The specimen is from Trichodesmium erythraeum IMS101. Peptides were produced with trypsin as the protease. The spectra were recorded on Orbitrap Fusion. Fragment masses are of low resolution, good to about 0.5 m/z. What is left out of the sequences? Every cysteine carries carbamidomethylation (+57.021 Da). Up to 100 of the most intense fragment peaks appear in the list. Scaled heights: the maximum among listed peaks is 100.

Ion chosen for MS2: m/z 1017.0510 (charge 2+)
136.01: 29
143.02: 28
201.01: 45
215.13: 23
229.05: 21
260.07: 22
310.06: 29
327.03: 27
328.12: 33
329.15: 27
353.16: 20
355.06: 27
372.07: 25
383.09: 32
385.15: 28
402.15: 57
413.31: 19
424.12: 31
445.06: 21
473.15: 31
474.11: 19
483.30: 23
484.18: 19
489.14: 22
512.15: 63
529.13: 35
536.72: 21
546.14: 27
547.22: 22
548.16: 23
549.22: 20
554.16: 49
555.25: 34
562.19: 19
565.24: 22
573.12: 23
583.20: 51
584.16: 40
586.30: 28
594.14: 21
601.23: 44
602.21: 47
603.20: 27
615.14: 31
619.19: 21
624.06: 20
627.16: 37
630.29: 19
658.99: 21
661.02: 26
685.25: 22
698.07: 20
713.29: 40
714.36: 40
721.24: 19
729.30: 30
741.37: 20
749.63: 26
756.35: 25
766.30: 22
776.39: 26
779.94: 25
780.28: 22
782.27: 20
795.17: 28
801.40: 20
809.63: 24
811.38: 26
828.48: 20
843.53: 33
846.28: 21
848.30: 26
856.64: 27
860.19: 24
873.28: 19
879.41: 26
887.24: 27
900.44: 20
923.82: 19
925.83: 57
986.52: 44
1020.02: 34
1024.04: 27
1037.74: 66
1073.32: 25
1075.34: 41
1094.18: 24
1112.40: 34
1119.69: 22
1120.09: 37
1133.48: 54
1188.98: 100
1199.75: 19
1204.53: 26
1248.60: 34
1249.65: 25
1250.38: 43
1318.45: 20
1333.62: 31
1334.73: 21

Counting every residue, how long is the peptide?
It has 20 residues.

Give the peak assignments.
b5-H2O = 512.15, y4 = 402.15, y11 = 1133.48, b6-H2O = 583.20, a2 = 201.01, b6 = 601.23, b3 = 328.12, y5 = 473.15, y13 = 1333.62, b3-H2O = 310.06, y6 = 586.30, y4-NH3 = 385.15, b8-H2O = 811.38, y12 = 1204.53, y2 = 260.07, b2 = 229.05, y13 M+1 = 1334.73, b9 = 900.44, y8 = 801.40

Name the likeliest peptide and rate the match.
DIVTTAVEAGQFNTLAAALK
Assignment confidence: 99%

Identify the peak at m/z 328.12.
Ion: b3. m/z: 328.12. Corresponds to the first 3 residues (DIV), charge 1+.

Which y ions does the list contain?
y2, y4, y5, y6, y8, y11, y12 and y13.

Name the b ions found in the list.
b2, b3, b6 and b9.

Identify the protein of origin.
Beta-Ig-H3/fasciclin (Tery_3373, Q10Z49), residues 60 to 79.